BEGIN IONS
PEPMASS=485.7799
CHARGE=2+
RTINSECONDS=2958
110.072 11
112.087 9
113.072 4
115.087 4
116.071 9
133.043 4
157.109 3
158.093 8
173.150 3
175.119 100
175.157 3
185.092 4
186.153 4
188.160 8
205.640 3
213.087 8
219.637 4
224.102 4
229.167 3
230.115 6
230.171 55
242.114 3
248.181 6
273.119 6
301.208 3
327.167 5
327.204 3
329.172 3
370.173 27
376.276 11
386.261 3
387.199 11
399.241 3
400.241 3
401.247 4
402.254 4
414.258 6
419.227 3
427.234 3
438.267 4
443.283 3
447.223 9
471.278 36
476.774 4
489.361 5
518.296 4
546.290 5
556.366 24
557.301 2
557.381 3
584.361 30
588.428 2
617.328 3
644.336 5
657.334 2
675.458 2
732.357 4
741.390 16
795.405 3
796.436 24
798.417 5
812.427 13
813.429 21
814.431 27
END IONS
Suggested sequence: (tmt)-PSGIPDR (high)
Modifications: a TMT 6/10/11-plex tag on the N-terminus
Chemical formula: C39[13C]4H72N11[15N]O13
Error: +0.6 ppm
Backbone bonds with an ion: 5 of 6
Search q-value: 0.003
Neutral mass: 969.545 Da
Order taken from the database: P5-D6
Ions assigned:
m/z 175.119: y1
m/z 387.199: y3
m/z 557.301: y5
m/z 644.336: y6
m/z 414.258: b2
m/z 471.278: b3
m/z 584.361: b4
m/z 796.436: b6
m/z 157.109: y1-H2O
m/z 158.093: y1-NH3
m/z 273.119: y2-NH3
m/z 370.173: y3-NH3
m/z 386.261: a2
m/z 443.283: a3
m/z 556.366: a4
m/z 476.774: p-H2O²⁺
m/z 185.092: int PD-CO
m/z 213.087: int PD
m/z 112.087: imm R-NH3
m/z 230.171: intact tag

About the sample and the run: Species of origin: Felis catus. Cleaved with trypsin. Instrument = Q Exactive.